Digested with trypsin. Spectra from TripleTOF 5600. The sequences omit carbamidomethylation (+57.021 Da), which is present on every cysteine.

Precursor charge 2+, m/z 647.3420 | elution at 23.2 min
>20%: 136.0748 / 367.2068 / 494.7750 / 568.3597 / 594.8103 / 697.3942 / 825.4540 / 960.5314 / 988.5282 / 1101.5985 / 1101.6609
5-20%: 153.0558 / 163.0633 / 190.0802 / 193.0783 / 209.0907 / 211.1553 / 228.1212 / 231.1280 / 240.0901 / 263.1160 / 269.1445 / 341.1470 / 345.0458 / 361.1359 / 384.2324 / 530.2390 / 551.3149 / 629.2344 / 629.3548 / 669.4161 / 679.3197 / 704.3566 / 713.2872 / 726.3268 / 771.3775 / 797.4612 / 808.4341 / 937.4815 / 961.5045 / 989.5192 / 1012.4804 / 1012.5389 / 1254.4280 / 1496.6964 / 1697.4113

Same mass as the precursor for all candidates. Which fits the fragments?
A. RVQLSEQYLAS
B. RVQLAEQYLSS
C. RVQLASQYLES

Answer: B

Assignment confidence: confident, 99%
Peak assignments: 193.0783 is y2, 726.3268 is y6, 384.2324 is b3, 568.3597 is b5, 697.3942 is b6, 825.4540 is b7, 988.5282 is b8, 1101.5985 is b9, 594.8103 is b10^2, 367.2068 is b3-NH3, 808.4341 is b7-NH3, 797.4612 is a7, 136.0748 is Y immonium